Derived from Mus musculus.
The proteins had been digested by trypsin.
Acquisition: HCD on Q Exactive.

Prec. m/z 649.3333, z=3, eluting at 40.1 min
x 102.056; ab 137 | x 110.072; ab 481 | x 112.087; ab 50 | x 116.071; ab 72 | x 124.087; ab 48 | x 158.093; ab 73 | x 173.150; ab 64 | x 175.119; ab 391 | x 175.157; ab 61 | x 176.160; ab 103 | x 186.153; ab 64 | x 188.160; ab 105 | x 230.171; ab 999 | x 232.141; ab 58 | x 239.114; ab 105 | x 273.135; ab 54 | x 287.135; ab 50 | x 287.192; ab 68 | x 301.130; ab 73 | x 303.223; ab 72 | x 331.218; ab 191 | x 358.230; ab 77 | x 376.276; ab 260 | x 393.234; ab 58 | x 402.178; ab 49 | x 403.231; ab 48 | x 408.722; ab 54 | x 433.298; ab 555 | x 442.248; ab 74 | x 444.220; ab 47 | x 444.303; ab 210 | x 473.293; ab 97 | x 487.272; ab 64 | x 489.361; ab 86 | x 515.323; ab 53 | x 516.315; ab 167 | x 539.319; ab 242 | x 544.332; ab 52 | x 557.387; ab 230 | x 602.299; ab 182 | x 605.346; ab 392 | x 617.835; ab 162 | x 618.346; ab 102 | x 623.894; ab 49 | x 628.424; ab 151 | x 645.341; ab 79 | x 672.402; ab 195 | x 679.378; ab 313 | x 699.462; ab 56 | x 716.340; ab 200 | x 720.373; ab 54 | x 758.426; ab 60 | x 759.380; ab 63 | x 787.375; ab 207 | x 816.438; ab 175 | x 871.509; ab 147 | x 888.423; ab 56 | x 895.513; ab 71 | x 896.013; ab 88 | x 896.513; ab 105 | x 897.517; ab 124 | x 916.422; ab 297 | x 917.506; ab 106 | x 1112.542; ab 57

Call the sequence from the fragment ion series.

The 3+ precursor ion, m/z 649.3333, has neutral mass 1944.978 Da.

Reading from the C-terminal end, the y series starts at water plus a proton (19.018):
y1 175.119: +156.101 = R
y3 403.231: +228.112 = maybe D + L/I, or E + V, or M + P; order not shown
y4 516.315: +113.084 = L/I
y5 679.378: +163.063 = Y
y6 816.438: +137.060 = H
Mass difference, last y ion to MH+: 1129.55 = residues not identified by this step

b series, read from the N-terminus, beginning at a proton (1.007):
b1 358.230: +357.223 = Q with the terminal +229.16
b2 487.272: +129.042 = E
b3 602.299: +115.027 = D
b? 716.340: +114.041 = maybe N, or G + G
b? 787.375: +71.035 = A
b? 916.422: +129.047 = E

Given the precursor mass, the b ion at 916.422 and the y ion at 816.438 break bonds that are 214.13 apart: maybe L/I + T; order not shown

Sequence with mass gaps: (tmt)-QED[gap 114.041]AE[gap 214.13]HYL[gap 228.112]R. Each L may be isoleucine.

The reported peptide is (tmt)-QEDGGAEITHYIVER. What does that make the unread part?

114.041: GG, 114.043 by calculation
214.13: IT, 214.132 by calculation
228.112: VE, 228.111 by calculation
Its calculated mass is 1944.974 Da, and the precursor gives 1944.978.

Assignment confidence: 0.99
Assignments:
mz,ion
102.06,imm. E
110.07,imm. H
112.09,imm. R-NH3
158.09,y(1)-NH3+
175.12,y(1)+
230.17,whole tag
287.14,y(2)-NH3+
358.23,b(1)+
402.18,int THY
403.23,y(3)+
408.72,y(6)++
487.27,b(2)+
516.32,y(4)+
602.30,b(3)+
679.38,y(5)+
716.34,b(5)+
759.38,a(6)+
787.38,b(6)+
816.44,y(6)+
888.42,a(7)+
916.42,b(7)+
1112.54,b(9)-H2O+